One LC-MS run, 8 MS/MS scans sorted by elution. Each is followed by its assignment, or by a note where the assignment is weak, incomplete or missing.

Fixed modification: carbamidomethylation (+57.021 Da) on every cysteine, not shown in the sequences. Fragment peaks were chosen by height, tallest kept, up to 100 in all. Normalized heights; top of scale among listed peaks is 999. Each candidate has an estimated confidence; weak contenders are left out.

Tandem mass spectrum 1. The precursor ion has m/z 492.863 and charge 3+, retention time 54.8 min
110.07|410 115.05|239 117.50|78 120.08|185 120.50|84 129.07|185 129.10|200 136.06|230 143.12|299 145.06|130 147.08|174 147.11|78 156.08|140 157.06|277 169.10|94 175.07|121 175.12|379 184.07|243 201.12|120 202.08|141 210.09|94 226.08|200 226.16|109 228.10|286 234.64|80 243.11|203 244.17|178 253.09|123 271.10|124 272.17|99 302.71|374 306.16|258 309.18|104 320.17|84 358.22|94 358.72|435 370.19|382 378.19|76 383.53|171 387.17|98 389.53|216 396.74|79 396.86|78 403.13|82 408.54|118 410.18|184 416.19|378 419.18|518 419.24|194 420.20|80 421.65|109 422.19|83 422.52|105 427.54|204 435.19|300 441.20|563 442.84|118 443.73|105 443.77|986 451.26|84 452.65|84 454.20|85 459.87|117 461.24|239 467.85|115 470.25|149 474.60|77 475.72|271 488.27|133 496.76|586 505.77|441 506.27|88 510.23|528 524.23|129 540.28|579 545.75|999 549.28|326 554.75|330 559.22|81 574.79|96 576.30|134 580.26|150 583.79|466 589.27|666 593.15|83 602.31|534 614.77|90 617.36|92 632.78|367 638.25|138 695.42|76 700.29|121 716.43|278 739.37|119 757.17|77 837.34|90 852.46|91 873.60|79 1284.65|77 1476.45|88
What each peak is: 110.07 [immonium H]; 115.05 [b2]; 175.12 [y1]; 184.07 [b3-H2O]; 202.08 [b3]; 271.10 [b4-H2O]; 306.16 [y2]; 370.19 [y6-H3PO4 2+]; 419.18 [y6 2+]; 419.24 [y3]; 475.72 [y7 2+]; 488.27 [y4-H3PO4]; 510.23 [y8-H3PO4 2+]; 545.75 [y9-H3PO4 2+]; 559.22 [y8 2+]; 589.27 [y10-H3PO4 2+]; 602.31 [y5-H3PO4]; 632.78 [y11-H3PO4 2+]; 638.25 [y10 2+]; 700.29 [y5]; 739.37 [y6-H3PO4]; 837.34 [y6]; 852.46 [y7-H3PO4]
First choice: GGSSAS[Phospho]LHNS[Phospho]LMR
Match probability: 0.85
Close rivals: GGSS[Phospho]ASLHNS[Phospho]LMR, probability 0.15
Positional isomers that this scan does not fully resolve.
Theoretical neutral mass: 1475.5629 Da
Cleavages seen: 9 of 12
Precursor neutral mass: 1475.567 Da
Order not fixed by the main ion series: S4-A5, N9-S10

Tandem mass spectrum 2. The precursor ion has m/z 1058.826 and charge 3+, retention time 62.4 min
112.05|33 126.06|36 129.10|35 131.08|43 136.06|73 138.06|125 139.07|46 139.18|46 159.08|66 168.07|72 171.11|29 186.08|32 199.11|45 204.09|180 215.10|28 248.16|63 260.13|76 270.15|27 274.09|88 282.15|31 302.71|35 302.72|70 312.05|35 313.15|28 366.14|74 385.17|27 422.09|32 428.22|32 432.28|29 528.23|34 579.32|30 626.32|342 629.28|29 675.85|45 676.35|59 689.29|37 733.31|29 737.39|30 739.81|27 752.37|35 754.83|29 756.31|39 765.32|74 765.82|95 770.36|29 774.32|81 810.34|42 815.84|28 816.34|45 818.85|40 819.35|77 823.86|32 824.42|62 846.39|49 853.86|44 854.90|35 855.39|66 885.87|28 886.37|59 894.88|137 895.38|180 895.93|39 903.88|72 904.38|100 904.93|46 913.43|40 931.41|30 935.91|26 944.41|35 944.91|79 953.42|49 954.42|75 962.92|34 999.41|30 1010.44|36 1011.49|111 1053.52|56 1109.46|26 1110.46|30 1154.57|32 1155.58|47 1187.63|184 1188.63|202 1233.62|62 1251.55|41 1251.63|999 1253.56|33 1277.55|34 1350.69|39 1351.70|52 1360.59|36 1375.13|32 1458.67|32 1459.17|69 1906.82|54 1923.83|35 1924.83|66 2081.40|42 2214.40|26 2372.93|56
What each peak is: 129.10 [y1-H2O]; 131.08 [a2]; 159.08 [b2]; 171.11 [int. TP-CO]; 199.11 [int. TP]; 248.16 [y2]; 260.13 [b3]; 270.15 [int. ATP]; 385.17 [int. PATD]; 428.22 [b5]; 432.28 [y4]; 528.23 [int. PATEE]; 579.32 [y5]; 626.32 [y12 2+]; 675.85 [y13 2+]; 676.35 [y13 2+ isotope]; 737.39 [y7]; 810.34 [b16-NH3 2+]; 818.85 [b16 2+]; 819.35 [b16 2+ isotope]; 824.42 [y8]; 903.88 [b18-H2O 2+]; 904.38 [b18-NH3 2+]; 913.43 [b19-H3PO4 2+]; 953.42 [b19-H2O 2+]; 1011.49 [b11-H3PO4]; 1053.52 [y10]; 1109.46 [b11]; 1110.46 [b11 isotope]; 1154.57 [y11]; 1187.63 [y12-CH4SO]; 1188.63 [y12-CH4SO isotope]; 1233.62 [y12-H2O]; 1251.63 [y12]; 1277.55 [b13]; 1350.69 [y13]; 1351.70 [y13 isotope]; 1360.59 [b14-H2O]; 1906.82 [b19-NH3]; 1923.83 [b19]; 1924.83 [b19 isotope]
First choice: SATPATDGRAT[Phospho]PATEESTVPTTQSSAM[Oxidation]LATK
Match probability: 0.80
Close rivals: SATPAT[Phospho]DGRATPATEESTVPTTQSSAM[Oxidation]LATK, probability 0.20
Positional isomers that this scan does not fully resolve.
Precursor neutral mass: 3173.456 Da

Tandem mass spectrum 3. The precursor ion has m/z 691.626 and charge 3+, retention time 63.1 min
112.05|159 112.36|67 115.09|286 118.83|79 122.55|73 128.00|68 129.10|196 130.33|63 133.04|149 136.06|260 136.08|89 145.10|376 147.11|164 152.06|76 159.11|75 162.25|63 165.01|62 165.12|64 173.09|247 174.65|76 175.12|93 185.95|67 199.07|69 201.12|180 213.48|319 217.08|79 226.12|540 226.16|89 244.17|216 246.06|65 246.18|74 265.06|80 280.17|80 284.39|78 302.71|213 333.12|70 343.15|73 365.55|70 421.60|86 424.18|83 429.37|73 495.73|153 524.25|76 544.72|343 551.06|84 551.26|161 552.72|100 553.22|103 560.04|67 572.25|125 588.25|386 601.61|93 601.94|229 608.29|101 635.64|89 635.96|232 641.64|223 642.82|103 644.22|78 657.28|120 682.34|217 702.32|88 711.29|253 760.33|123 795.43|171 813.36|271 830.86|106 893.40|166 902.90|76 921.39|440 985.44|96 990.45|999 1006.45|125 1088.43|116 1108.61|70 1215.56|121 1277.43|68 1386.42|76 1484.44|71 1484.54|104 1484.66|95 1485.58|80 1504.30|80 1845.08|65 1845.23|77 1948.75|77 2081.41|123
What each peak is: 133.04 [immonium C(cam)]; 145.10 [a2]; 173.09 [b2]; 175.12 [y1]; 333.12 [int. GM[Oxidation]Q]; 495.73 [y9-H3PO4 2+]; 544.72 [y9 2+]; 551.26 [y5]; 588.25 [int. PSAGM[Oxidation]Q]; 608.29 [y11-H3PO4 2+]; 657.28 [y11 2+]; 711.29 [y6]; 760.33 [b8]; 893.40 [y8-H3PO4]; 985.44 [b10]; 990.45 [y9-H3PO4]; 1088.43 [y9]; 1215.56 [y11-H3PO4]
First choice: TAPSAGM[Oxidation]QPQPS[Phospho]LCSSAMR
Match probability: 0.90
Close rivals: none in contention
Theoretical neutral mass: 2071.8526 Da
Cleavages seen: 6 of 18
Precursor neutral mass: 2071.856 Da
Order not fixed by the main ion series: T1-A2, P3-Q8, P9-Q10, P11-L13, S15-M18

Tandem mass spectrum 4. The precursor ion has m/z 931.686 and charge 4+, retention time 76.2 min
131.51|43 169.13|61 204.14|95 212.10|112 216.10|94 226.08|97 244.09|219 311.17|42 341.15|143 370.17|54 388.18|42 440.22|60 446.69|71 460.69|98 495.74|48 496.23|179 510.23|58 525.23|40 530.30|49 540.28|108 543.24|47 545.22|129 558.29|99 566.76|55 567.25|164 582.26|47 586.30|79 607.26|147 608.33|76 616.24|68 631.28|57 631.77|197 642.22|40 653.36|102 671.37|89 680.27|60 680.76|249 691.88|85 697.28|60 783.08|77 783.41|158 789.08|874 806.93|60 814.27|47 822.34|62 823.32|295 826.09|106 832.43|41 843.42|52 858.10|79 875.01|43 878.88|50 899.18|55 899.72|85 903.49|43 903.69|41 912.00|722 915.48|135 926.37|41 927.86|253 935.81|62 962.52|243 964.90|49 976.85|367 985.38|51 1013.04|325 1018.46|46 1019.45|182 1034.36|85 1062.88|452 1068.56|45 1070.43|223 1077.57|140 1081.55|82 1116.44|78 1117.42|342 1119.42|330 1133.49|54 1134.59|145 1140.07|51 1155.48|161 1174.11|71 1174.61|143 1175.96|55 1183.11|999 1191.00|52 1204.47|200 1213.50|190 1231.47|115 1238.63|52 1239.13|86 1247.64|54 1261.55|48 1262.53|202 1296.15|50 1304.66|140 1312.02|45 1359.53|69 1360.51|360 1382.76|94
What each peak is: 204.14 [y2]; 311.17 [int. PVN]; 341.15 [int. NEP]; 440.22 [int. PVNE]; 543.24 [int. PNETT]; 566.76 [b11-H3PO4 2+]; 608.33 [y16 3+]; 631.28 [b12-H3PO4 2+]; 680.27 [b12 2+]; 691.88 [y12 2+]; 789.08 [y21 3+]; 806.93 [y14 2+]; 822.34 [b8-H3PO4]; 903.49 [y16-NH3 2+]; 912.00 [y16 2+]; 915.48 [y8]; 962.52 [y17 2+]; 1013.04 [y18 2+]; 1018.46 [b10-H3PO4]; 1068.56 [y19-H2O 2+]; 1077.57 [y19 2+]; 1116.44 [b10]; 1134.59 [y20 2+]; 1174.11 [y21-H2O 2+]; 1174.61 [y21-NH3 2+]; 1183.11 [y21 2+]; 1238.63 [y22-H2O 2+]; 1239.13 [y22-NH3 2+]; 1247.64 [y22 2+]; 1261.55 [b12-H3PO4]; 1296.15 [y23-NH3 2+]; 1304.66 [y23 2+]; 1359.53 [b12]; 1382.76 [y12]
First choice: VTNHEDGS[Phospho]PVNEPNETTPLTEPEKLPLKEEDGK
Match probability: 0.80
Close rivals: VT[Phospho]NHEDGSPVNEPNETTPLTEPEKLPLKEEDGK, probability 0.05
Positional isomers that this scan does not fully resolve.
Precursor neutral mass: 3722.715 Da

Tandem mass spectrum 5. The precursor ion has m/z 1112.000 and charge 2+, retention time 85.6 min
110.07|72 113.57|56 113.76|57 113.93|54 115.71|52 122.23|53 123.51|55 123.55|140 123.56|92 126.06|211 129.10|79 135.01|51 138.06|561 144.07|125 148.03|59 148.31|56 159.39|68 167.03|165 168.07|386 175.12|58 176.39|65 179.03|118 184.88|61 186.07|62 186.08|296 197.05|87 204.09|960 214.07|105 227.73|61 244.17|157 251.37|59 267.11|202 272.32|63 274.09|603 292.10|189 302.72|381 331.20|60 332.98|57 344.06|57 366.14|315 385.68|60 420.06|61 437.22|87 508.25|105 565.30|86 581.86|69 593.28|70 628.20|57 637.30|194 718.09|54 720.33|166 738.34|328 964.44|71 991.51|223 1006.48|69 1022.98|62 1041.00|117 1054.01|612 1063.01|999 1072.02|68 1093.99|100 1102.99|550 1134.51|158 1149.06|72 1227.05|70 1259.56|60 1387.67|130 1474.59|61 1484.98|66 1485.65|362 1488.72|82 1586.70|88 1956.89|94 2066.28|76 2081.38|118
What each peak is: 110.07 [immonium H]; 129.10 [y1-H2O]; 244.17 [y2]; 267.11 [b2]; 331.20 [y3]; 437.22 [b4]; 508.25 [b5]; 565.30 [y5]; 637.30 [b6]; 720.33 [b7-H2O]; 738.34 [b7]; 964.44 [b9]; 991.51 [y9]; 1063.01 [precursor-H3PO4 2+]; 1102.99 [precursor-H2O 2+]; 1134.51 [b11-H3PO4]; 1259.56 [y11]; 1387.67 [y13-H3PO4]; 1485.65 [y13]; 1488.72 [y14-H3PO4]; 1586.70 [y14]; 1956.89 [y18]
First choice: HEGLAETPETS[Phospho]PESLSFSPK
Match probability: 0.80
Close rivals: HEGLAETPET[Phospho]SPESLSFSPK, probability 0.20
Positional isomers that this scan does not fully resolve.
Precursor neutral mass: 2221.985 Da

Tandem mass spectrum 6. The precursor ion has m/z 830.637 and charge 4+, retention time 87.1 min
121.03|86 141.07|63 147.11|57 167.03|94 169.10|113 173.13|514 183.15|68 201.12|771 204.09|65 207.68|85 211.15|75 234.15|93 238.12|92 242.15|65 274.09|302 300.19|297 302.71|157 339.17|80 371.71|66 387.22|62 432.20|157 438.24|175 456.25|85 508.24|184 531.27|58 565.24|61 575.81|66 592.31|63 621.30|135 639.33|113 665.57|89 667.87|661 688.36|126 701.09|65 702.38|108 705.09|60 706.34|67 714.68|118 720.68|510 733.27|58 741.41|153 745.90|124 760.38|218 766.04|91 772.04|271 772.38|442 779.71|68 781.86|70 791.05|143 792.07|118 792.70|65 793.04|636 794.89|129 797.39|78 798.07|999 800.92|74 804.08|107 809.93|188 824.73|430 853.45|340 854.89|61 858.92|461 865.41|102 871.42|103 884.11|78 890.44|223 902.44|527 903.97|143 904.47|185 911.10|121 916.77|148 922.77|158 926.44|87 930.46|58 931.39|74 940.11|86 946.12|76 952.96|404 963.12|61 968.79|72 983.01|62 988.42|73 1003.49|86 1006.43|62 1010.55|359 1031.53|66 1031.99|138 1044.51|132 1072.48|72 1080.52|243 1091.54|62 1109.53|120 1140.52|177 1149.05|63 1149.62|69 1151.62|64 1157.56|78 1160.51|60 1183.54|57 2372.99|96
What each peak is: 169.10 [int. PA]; 173.13 [a2]; 183.15 [int. PL-CO]; 201.12 [b2]; 211.15 [int. PL]; 300.19 [b3]; 387.22 [b4]; 432.20 [y3]; 456.25 [b5-H3PO4]; 531.27 [y4]; 667.87 [y12 2+]; 702.38 [y13-H3PO4 2+]; 720.68 [y21 3+]; 741.41 [y6]; 745.90 [y14-H3PO4 2+]; 772.04 [y23 3+]; 772.38 [y23 3+ isotope]; 791.05 [y24 3+]; 794.89 [y14 2+]; 809.93 [y16-H3PO4 2+]; 853.45 [y17-H3PO4 2+]; 858.92 [y16 2+]; 871.42 [y27 3+]; 902.44 [y17 2+]; 903.97 [y18-H3PO4 2+]; 904.47 [y18-H3PO4 2+ isotope]; 922.77 [y29 3+]; 931.39 [b10-H2O]; 952.96 [y18 2+]; 983.01 [y20-H3PO4 2+]; 988.42 [b11-H2O]; 1003.49 [y19 2+]; 1006.43 [b11]; 1010.55 [y9]; 1031.53 [y21-H3PO4 2+]; 1031.99 [y20 2+]; 1080.52 [y21 2+]; 1149.05 [y23-NH3 2+]; 1149.62 [y10-NH3]; 1157.56 [y23 2+]; 1160.51 [b13]
First choice: TVVSS[Phospho]PGPGSGPGPGTTSGASS[Phospho]PARPATPLVPCR
Match probability: 0.90
Close rivals: TVVSSPGPGS[Phospho]GPGPGTTSGASS[Phospho]PARPATPLVPCR, probability 0.05
Positional isomers that this scan does not fully resolve.
Theoretical neutral mass: 3318.5105 Da
Cleavages seen: 19 of 33
Precursor neutral mass: 3318.519 Da
Order not fixed by the main ion series: T1-V2, P6-G7, P8-S10, P12-G13, G19-A20, S21-S22, P23-R25, P26-T28, P29-L30, P32-R34

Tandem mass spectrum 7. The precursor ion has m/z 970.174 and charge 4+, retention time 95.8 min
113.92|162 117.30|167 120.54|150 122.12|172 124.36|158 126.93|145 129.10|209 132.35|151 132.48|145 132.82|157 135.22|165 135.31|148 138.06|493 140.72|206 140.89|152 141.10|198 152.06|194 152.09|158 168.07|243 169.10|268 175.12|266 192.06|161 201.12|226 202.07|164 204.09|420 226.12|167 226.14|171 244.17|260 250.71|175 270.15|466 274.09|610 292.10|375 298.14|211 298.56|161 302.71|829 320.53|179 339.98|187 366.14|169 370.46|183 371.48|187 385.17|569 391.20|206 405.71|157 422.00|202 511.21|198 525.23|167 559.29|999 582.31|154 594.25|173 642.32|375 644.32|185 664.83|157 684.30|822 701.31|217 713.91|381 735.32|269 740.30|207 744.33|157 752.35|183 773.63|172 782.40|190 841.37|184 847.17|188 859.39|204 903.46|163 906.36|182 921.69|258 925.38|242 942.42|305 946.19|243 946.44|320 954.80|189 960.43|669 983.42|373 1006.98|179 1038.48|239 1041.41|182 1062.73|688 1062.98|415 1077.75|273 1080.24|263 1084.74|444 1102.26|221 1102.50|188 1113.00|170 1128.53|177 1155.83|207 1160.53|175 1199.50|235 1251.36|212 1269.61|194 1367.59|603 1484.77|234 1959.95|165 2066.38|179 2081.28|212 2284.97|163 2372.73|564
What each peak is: 175.12 [y1]; 270.15 [int. ATP]; 385.17 [int. PATD]; 391.20 [y3]; 559.29 [y5]; 642.32 [y6-H3PO4]; 684.30 [y13 2+]; 701.31 [b8]; 740.30 [y6]; 841.37 [b10-H2O]; 859.39 [b10]; 942.42 [b11-H2O]; 960.43 [b11]; 983.42 [y9]; 1199.50 [y11]; 1269.61 [y13-H3PO4]; 1367.59 [y13]
First choice: SATPATDGSATPATDGSVT[Phospho]PATDGSITPATDGSVT[Phospho]PATDR
Match probability: 0.35
Close rivals: SATPATDGSATPATDGS[Phospho]VTPATDGSITPATDGSVT[Phospho]PATDR, probability 0.20; SATPATDGSATPATDGSVTPATDGS[Phospho]ITPATDGSVT[Phospho]PATDR, probability 0.10; SATPATDGSATPATDGSVTPATDGSIT[Phospho]PATDGSVT[Phospho]PATDR, probability 0.10
Positional isomers that this scan does not fully resolve.
Precursor neutral mass: 3876.667 Da

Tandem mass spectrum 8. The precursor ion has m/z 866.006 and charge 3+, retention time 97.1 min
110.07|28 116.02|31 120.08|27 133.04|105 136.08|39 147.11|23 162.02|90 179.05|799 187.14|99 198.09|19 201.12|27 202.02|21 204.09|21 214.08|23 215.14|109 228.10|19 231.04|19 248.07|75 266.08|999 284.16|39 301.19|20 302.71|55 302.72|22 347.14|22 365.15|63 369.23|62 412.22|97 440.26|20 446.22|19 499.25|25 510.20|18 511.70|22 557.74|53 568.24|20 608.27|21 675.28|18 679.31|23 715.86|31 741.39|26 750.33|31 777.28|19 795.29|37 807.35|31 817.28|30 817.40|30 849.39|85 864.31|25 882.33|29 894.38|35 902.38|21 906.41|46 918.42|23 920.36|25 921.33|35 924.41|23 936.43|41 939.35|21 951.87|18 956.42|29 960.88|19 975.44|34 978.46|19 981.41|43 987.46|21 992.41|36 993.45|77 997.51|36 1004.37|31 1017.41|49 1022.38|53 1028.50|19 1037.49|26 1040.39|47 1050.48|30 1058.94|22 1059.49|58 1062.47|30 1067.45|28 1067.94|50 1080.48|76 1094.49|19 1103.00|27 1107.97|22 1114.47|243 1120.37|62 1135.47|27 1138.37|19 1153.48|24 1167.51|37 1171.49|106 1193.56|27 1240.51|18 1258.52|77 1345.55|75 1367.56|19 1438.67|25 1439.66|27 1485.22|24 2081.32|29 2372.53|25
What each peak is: 110.07 [immonium H]; 133.04 [immonium C(cam)]; 179.05 [y1]; 187.14 [a2]; 201.12 [int. LS]; 215.14 [b2]; 248.07 [y2-H2O]; 266.08 [y2]; 284.16 [b3-H3PO4]; 347.14 [y3-H2O]; 365.15 [y3]; 412.22 [b4-H3PO4]; 499.25 [b5-H3PO4]; 510.20 [b4]; 557.74 [y10 2+]; 795.29 [b7-H3PO4]; 882.33 [b8-H3PO4]; 920.36 [y8]; 939.35 [b9-H3PO4]; 1017.41 [y9]; 1040.39 [b10-H3PO4]; 1067.45 [b21-H3PO4 2+]; 1067.94 [b21-H3PO4 2+ isotope]; 1114.47 [y10]; 1120.37 [b10-H2O]; 1138.37 [b10]; 1153.48 [b11-H3PO4]; 1171.49 [y11]; 1240.51 [b12-H3PO4]; 1258.52 [y12]; 1345.55 [y13]
First choice: TLS[Phospho]QSS[Phospho]ESGTLSSGPPGHTMEVSC
Match probability: 0.65
Close rivals: TLS[Phospho]QSSES[Phospho]GTLSSGPPGHTMEVSC, probability 0.25
Positional isomers that this scan does not fully resolve.
Precursor neutral mass: 2594.996 Da

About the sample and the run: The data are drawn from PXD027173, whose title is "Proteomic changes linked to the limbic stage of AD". Taxonomy: Homo sapiens. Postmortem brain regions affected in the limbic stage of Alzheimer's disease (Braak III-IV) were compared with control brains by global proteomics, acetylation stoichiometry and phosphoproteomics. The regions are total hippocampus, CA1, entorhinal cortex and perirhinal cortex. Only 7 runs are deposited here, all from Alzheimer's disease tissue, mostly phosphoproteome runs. Cryostat sections lysed in SDS/DTT, alkylated, ethanol precipitated; lysines chemically acetylated with NAS-d3 for global/acetylome, or Fe(III)-IMAC phosphopeptide enrichment; tryptic digestion; nanoLC C18 on Q Exactive HF-X, top20 or top15 DDA. Experimental condition: material: brain tissue, perirhinal cortex; clinical group: Alzheimer's disease (Braak stage III-IV); extract: Fe(III)-IMAC phosphopeptide enrichment. Proteolysis: trypsin. Fragmentation: HCD.